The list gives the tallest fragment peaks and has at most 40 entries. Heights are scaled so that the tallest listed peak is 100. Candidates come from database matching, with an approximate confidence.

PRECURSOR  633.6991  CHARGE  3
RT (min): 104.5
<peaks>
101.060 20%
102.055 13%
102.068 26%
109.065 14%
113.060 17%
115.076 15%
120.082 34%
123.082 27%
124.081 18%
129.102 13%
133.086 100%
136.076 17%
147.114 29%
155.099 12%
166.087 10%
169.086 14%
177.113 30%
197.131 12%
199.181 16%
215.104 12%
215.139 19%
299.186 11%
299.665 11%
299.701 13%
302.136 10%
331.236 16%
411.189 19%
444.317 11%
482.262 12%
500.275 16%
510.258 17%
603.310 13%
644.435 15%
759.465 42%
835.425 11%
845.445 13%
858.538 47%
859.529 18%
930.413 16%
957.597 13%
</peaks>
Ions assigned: 102.06: a1, 129.10: y1-H2O, 147.11: y1, 215.14: a2, 302.14: int(TEA), 331.24: y3, 411.19: b4-H2O, 444.32: y4, 510.26: b5-H2O, 644.44: y6, 759.47: y7, 858.54: y8, 957.60: y9
Assignment: ELADVLTEAVVDSILAIK
Reliability: 90%
Error: +7.5 ppm | Intensity explained: 33% | Bond coverage: 7 of 17 | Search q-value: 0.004 | From protein: T-complex protein 1 subunit zeta (CCT6A, P40227) | Order taken from the database: E1-A9, S13-I14, A16-I17

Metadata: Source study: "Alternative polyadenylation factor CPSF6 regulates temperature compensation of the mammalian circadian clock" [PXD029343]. The sample was obtained from Homo sapiens. Experimental condition: strain: U-2 OS; material: cells. Enzyme: trypsin. Tandem mass spectra were obtained on Q Exactive HF by means of HCD fragmentation.